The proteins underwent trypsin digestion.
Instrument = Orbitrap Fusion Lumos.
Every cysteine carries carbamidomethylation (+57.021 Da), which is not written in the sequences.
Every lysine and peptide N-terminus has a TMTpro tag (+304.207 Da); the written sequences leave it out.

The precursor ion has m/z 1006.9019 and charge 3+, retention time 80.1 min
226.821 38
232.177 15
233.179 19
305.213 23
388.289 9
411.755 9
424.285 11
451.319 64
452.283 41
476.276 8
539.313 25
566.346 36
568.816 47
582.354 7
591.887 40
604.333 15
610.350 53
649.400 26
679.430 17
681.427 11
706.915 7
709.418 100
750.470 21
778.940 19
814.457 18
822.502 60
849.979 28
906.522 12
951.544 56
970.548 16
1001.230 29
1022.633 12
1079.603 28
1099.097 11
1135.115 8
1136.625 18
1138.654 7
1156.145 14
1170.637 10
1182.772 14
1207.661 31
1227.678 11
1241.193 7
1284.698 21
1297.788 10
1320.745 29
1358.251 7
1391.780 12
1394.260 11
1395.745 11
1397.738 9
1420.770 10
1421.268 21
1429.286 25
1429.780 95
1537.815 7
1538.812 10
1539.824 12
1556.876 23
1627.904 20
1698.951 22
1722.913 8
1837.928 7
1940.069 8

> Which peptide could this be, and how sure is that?
FSAVLEQGAIAAGSDDKAIDK - high, 99%

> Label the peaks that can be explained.
| m/z | ion |
|---|---|
| 305.213 | whole tag |
| 424.285 | a1 |
| 451.319 | y1 |
| 452.283 | b1 |
| 539.313 | b2 |
| 566.346 | y2 |
| 582.354 | a3 |
| 591.887 | y5 2+ |
| 610.350 | b3 |
| 649.400 | y6 2+ |
| 679.430 | y3 |
| 681.427 | a4 |
| 706.915 | y7 2+ |
| 709.418 | b4 |
| 750.470 | y4 |
| 778.940 | y9 2+ |
| 814.457 | y10 2+ |
| 822.502 | b5 |
| 849.979 | y11 2+ |
| 906.522 | y12 2+ |
| 951.544 | b6 |
| 970.548 | y14 2+ |
| 1001.230 | precursor-NH3 3+ |
| 1079.603 | b7 |
| 1099.097 | y16 2+ |
| 1135.115 | b17 2+ |
| 1136.625 | b8 |
| 1170.637 | b18 2+ |
| 1182.772 | y5 |
| 1207.661 | b9 |
| 1284.698 | b20 2+ |
| 1297.788 | y6 |
| 1320.745 | b10 |
| 1391.780 | b11 |
| 1556.876 | y9 |
| 1627.904 | y10 |
| 1698.951 | y11 |

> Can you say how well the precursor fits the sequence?
Taking 1006.9024 as the calculated m/z, the error equals -0.5 ppm.

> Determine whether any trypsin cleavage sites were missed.
The enzyme failed to cut after K17, giving a count of 1.